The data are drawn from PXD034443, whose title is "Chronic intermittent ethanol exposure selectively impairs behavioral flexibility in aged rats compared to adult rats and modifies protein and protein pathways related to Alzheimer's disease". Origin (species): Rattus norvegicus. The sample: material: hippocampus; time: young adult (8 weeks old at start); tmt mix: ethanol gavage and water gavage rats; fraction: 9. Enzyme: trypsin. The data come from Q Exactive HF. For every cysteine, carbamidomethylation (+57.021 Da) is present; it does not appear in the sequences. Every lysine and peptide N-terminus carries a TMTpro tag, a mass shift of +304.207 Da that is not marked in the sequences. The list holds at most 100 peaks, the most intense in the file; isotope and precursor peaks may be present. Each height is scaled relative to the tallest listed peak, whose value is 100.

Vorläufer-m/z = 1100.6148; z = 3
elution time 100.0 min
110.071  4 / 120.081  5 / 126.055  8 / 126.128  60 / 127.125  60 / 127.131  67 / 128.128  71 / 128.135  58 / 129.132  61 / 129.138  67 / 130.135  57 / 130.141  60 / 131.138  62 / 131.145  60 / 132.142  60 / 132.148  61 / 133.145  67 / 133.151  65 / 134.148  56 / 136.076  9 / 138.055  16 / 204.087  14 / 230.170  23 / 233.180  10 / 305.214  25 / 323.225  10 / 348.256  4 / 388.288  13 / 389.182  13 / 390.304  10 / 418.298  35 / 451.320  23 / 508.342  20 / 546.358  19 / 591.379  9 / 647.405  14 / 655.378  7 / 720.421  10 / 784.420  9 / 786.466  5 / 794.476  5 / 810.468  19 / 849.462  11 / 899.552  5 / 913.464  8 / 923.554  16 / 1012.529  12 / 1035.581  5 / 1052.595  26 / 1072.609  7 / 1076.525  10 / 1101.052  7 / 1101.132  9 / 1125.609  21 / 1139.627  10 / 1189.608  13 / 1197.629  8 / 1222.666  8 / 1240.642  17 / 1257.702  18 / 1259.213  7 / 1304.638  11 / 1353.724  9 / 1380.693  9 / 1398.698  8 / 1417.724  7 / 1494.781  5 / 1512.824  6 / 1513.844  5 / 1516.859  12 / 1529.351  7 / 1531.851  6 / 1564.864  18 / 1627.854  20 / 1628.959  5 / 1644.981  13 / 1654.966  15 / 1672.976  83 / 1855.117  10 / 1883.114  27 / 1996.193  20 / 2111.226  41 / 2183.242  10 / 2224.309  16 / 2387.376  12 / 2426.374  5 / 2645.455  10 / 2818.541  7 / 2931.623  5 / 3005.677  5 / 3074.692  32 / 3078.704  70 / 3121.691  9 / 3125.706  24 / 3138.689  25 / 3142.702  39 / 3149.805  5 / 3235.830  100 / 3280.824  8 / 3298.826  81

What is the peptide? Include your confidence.
IQTYLESTKPIIDLYEEM[Oxidation]GK
Certainty: 99%
Other candidates: none

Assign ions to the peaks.
reporter ion = 126.128, reporter ion = 127.125, reporter ion = 127.131, reporter ion = 128.128, reporter ion = 128.135, reporter ion = 129.132, reporter ion = 129.138, reporter ion = 130.135, reporter ion = 130.141, reporter ion = 131.138, reporter ion = 131.145, reporter ion = 132.142, reporter ion = 132.148, reporter ion = 133.145, reporter ion = 133.151, reporter ion = 134.148, Y immonium = 136.076, intact tag = 305.214, a1 = 390.304, b1 = 418.298, y1 = 451.320, y2 = 508.342, b2 = 546.358, y3-CH4SO = 591.379, b3 = 647.405, y3 = 655.378, y4-CH4SO = 720.421, y4 = 784.420, b4 = 810.468, y5-CH4SO = 849.462, y5 = 913.464, b5 = 923.554, y6-CH4SO = 1012.529, b6 = 1052.595, y6 = 1076.525, y7-CH4SO = 1125.609, b7 = 1139.627, y7 = 1189.608, b8-H2O = 1222.666, y8-CH4SO = 1240.642, y8 = 1304.638, y9-CH4SO = 1353.724, y9 = 1417.724, y11 = 1627.854, a9 = 1644.981, b9-H2O = 1654.966, b9 = 1672.976, a11 = 1855.117, b11 = 1883.114, b12 = 1996.193, b13 = 2111.226, b14 = 2224.309, b15 = 2387.376, y16-CH4SO = 2426.374, b17 = 2645.455, y19-CH4SO = 2818.541